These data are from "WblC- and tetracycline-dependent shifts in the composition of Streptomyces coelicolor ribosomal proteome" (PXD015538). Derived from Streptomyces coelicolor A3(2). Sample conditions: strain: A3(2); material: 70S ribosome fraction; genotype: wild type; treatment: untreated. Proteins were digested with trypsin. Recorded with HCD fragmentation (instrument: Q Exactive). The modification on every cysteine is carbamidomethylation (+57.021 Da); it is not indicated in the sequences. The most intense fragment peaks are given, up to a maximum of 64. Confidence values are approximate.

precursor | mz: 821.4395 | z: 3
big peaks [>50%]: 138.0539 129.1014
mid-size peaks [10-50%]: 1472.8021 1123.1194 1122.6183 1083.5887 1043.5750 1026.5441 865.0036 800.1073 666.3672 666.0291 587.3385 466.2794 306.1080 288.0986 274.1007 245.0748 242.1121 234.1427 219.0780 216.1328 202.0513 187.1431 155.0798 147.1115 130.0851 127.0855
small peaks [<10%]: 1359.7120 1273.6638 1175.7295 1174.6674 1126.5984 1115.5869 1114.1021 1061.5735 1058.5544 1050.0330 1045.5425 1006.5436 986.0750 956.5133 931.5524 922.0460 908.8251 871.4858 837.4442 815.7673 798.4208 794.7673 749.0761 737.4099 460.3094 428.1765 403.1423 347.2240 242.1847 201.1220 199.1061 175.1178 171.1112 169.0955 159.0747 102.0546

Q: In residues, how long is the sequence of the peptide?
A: 22 residues.

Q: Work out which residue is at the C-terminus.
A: Lysine, written K.

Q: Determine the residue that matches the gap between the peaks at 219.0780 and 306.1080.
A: Spacing 87.0300 -> serine (S), residue mass 87.0320.

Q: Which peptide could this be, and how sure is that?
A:
1. AM(+15.99)SADEIKKLADLESREVLLSK (0.99)

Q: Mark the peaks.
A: {"Imm-E": 102.05, "y1-H2O": 129.10, "y1-NH3": 130.09, "y1": 147.11, "b2-CH4SO": 155.08, "y2-H2O": 216.13, "b2": 219.08, "y2": 234.14, "b3-CH4SO": 242.11, "int SAD": 274.10, "b3-H2O": 288.10, "b3": 306.11, "y3": 347.22, "int SADE": 403.14, "b5-CH4SO": 428.18, "y4": 460.31, "y8^2": 466.28, "y10^2": 587.34, "prec-CH4SO^3": 800.11, "prec-NH3^3": 815.77, "y15^2": 865.00, "y8": 931.55, "y17^2": 986.08, "y18^2": 1043.58, "b19-NH3^2": 1050.03, "b19^2": 1058.55, "y20-NH3^2": 1114.10, "y20^2": 1122.62, "y20^2 13C": 1123.12, "y12": 1359.71, "y13": 1472.80}

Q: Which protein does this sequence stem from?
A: Large ribosomal subunit protein uL10 (rplJ, P41103), residues 114 to 135.

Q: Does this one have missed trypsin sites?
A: Yes; the enzyme missed 3, after K8, K9 and R16.